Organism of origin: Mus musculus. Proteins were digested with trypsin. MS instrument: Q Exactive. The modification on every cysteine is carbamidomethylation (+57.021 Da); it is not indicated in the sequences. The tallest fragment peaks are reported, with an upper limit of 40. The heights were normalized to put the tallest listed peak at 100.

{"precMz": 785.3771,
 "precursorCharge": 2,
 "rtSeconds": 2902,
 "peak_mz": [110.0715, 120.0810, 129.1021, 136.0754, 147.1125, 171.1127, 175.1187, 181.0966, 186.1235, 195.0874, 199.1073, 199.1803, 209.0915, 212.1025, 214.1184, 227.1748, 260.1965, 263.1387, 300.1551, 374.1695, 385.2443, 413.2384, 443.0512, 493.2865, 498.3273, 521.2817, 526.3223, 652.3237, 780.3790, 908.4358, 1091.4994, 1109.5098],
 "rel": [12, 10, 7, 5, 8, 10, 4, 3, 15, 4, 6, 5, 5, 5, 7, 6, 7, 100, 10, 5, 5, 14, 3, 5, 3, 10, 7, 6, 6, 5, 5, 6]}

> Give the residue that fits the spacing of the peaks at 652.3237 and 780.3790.
The gap comes to 128.0553. The residue that fits is glutamine (Q), residue mass 128.0586.

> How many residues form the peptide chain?
Peptide length = 15 residues.

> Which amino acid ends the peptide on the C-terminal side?
It is phenylalanine (F).

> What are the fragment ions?
263.1387,y2
186.1235,a2
110.0715,imm H
171.1127,LG internal
120.0810,imm F
521.2817,b5
214.1184,b2
199.1073,PT internal
1109.5098,b11
780.3790,b7
652.3237,b6
493.2865,a5
1091.4994,b11-H2O
908.4358,b8
195.0874,GH internal
181.0966,PT-H2O internal

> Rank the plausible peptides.
  NVLGHMQQGGSPTPF - 0.99

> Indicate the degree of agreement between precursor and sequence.
The calculated m/z is 785.3776, so the error is -0.6 ppm.